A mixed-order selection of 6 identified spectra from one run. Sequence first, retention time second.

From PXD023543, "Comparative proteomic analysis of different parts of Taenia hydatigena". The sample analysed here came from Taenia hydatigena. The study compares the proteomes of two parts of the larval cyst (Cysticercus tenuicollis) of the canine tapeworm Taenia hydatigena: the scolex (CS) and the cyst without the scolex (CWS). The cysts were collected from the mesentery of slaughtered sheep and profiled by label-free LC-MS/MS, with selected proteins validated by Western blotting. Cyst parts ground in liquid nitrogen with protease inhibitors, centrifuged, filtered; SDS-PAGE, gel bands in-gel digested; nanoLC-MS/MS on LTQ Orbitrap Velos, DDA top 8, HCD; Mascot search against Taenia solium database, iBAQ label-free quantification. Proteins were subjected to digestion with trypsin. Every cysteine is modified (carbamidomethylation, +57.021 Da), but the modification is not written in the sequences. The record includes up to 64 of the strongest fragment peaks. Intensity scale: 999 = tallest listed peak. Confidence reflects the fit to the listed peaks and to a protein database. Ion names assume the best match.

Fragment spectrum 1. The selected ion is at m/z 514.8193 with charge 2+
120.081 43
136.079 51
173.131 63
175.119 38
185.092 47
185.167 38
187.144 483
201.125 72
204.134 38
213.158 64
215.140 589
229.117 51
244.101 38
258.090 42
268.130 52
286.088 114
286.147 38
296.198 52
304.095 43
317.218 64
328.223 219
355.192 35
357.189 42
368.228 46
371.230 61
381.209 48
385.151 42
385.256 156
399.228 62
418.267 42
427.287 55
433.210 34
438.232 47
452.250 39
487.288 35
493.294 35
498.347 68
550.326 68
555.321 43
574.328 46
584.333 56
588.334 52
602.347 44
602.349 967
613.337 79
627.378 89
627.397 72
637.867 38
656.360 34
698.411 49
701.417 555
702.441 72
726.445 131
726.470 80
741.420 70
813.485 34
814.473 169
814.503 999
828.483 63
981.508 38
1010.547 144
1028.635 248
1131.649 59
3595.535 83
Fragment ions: 185.092 is int(PS), 187.144 is a2, 204.134 is y2, 213.158 is int(IV), 215.140 is b2, 317.218 is y3, 328.223 is b3, 418.267 is y4, 427.287 is b4, 487.288 is y5-H2O, 584.333 is y6-H2O, 602.349 is y6, 701.417 is y7, 814.503 is y8, 1028.635 is p
Rank 1: TLIVPSTLGK (confidence 0.99)
Elution time: 19.7 minutes

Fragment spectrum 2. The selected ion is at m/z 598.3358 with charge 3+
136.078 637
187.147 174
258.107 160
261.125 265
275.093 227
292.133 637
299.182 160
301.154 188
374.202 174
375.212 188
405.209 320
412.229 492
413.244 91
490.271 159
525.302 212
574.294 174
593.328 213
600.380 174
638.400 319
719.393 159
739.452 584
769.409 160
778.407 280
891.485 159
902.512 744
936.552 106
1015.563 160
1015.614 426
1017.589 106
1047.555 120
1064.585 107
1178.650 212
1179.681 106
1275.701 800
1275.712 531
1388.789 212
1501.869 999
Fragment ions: 136.078 is Y immonium, 261.125 is int(PY), 292.133 is b2, 405.209 is b3, 412.229 is y4, 638.400 is y6, 739.452 is y7, 778.407 is b6, 891.485 is b7, 902.512 is y8, 1178.650 is y10, 1275.712 is y11, 1388.789 is y12, 1501.869 is y13
Rank 1: YQLLPYLYTLLHGAK (confidence 0.99)
Elution time: 46.1 minutes

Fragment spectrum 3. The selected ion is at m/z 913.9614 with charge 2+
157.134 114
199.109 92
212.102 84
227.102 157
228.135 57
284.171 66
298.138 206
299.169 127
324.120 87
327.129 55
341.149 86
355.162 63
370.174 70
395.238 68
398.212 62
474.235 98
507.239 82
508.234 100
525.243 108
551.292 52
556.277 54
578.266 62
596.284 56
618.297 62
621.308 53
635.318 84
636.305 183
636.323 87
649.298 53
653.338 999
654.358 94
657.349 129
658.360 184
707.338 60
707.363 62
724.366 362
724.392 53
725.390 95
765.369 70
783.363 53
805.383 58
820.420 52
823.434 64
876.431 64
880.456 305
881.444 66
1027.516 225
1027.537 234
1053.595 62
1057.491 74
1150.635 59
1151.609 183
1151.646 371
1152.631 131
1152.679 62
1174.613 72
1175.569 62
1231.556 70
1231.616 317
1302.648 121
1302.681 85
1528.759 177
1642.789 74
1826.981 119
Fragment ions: 157.134 is a2, 212.102 is int(NP), 227.102 is int(PE), 228.135 is int(IN), 284.171 is y2, 298.138 is int(PEA), 299.169 is b3, 398.212 is y3, 508.234 is b5-NH3, 556.277 is y5, 635.318 is b7-H2O, 636.305 is b7-NH3, 649.298 is int(PEAGFF), 653.338 is b7, 707.338 is y7-NH3, 724.366 is y7, 783.363 is b8-NH3, 823.434 is y8, 880.456 is y9, 1027.537 is y10, 1174.613 is y11, 1231.616 is y12, 1302.648 is y13, 1528.759 is y15, 1642.789 is y16
Rank 1: AINPEAGFFGVAPGTNHK (confidence 0.99)
Elution time: 24.1 minutes

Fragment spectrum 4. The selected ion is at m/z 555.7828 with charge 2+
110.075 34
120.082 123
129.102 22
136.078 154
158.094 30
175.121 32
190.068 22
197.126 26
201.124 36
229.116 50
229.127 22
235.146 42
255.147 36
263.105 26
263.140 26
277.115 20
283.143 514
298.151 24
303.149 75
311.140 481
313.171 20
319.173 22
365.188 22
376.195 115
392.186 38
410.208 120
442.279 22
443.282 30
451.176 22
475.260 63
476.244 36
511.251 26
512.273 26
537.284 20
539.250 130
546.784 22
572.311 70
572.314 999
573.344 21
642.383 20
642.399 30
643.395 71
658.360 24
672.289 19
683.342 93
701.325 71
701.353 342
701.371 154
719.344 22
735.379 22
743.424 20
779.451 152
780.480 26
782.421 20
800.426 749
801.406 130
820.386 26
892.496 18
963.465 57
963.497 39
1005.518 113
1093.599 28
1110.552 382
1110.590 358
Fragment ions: 120.082 is F immonium, 136.078 is Y immonium, 158.094 is y1-NH3, 175.121 is y1, 229.127 is y5-H2O^2, 235.146 is int(YV-CO), 263.140 is int(YV), 283.143 is a2, 311.140 is b2, 319.173 is y3, 376.195 is y4, 410.208 is b3, 475.260 is y5, 539.250 is b4, 546.784 is p-H2O^2, 572.314 is y6, 683.342 is y7-H2O, 701.353 is y7, 735.379 is b6, 782.421 is y8-H2O, 800.426 is y8, 963.497 is y9
Rank 1: FYVEPVGSGR (confidence 0.99)
Elution time: 15.0 minutes

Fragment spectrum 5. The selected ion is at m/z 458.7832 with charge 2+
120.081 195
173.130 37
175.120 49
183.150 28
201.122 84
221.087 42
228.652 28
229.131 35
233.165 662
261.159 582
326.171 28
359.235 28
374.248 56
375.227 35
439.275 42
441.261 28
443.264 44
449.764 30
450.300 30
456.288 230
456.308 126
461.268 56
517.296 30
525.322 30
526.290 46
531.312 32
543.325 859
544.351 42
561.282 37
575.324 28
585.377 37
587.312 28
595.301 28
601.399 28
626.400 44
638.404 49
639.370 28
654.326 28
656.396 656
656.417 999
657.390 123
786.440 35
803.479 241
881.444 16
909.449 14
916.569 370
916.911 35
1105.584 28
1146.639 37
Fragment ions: 120.081 is F immonium, 173.130 is int(IS-CO), 175.120 is y1, 201.122 is int(IS), 228.652 is y4^2, 229.131 is y2-NH3, 233.165 is a2, 261.159 is b2, 359.235 is y3, 374.248 is b3, 443.264 is b4-H2O, 456.288 is y4, 461.268 is b4, 525.322 is y5-H2O, 526.290 is y5-NH3, 543.325 is y5, 638.404 is y6-H2O, 639.370 is y6-NH3, 656.417 is y6, 786.440 is y7-NH3, 803.479 is y7
Rank 1: LFISPLAR (confidence 0.99)
Elution time: 25.1 minutes

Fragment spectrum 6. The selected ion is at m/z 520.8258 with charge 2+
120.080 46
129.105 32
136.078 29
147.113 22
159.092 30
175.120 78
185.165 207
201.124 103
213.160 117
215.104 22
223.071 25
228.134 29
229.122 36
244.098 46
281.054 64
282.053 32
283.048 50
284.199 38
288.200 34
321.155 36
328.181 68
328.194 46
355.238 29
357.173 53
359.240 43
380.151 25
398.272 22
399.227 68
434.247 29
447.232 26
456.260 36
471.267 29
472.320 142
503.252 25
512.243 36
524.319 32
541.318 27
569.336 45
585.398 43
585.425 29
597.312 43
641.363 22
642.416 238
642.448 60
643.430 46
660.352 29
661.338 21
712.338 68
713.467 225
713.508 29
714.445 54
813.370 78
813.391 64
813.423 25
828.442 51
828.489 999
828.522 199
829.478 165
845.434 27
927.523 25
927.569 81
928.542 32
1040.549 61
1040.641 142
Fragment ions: 175.120 is y1, 185.165 is a2, 213.160 is b2, 215.104 is int(VD), 284.199 is int(GII), 288.200 is y2, 328.181 is b3, 357.173 is int(DAGI), 359.240 is y3, 399.227 is b4, 472.320 is y4, 569.336 is b6, 585.398 is y5, 713.467 is y7, 828.489 is y8, 927.569 is y9, 1040.641 is p
Rank 1: LVDAGIIALR (confidence 0.99)
Elution time: 25.9 minutes